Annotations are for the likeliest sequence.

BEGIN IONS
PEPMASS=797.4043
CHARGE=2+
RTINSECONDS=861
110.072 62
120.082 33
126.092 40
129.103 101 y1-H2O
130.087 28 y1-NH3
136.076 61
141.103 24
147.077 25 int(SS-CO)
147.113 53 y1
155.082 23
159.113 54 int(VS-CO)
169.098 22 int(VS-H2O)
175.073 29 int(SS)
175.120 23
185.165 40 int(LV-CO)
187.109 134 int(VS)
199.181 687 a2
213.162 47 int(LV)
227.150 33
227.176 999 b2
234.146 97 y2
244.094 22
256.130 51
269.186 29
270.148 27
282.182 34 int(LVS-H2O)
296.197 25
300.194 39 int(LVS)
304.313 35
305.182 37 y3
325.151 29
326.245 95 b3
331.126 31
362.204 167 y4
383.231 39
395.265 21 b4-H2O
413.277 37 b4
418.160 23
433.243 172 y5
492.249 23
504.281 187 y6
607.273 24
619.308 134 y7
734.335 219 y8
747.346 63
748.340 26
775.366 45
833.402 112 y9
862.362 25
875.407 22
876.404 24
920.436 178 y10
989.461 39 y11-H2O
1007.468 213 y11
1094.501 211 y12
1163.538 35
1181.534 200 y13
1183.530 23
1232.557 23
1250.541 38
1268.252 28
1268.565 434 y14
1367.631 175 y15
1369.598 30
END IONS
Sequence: LLVSSSSSVDDAAGASK
Probability: 0.99
Modifications: none | Molecular formula: C65H112N18O28 | Share of listed intensity explained: 83% | Neutral mass: 1592.794 Da | Order not shown by the fragments: none

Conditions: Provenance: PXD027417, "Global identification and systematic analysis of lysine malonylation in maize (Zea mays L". This one is from Zea mays. The sample: strain: Qingnong-11; material: young leaves; time: four-leaf stage; setting: greenhouse, 25 °C; extract: anti-malonyllysine antibody enrichment of tryptic peptides. Peptides were produced with trypsin as the protease. Instrument = Q Exactive Plus; fragmentation = HCD.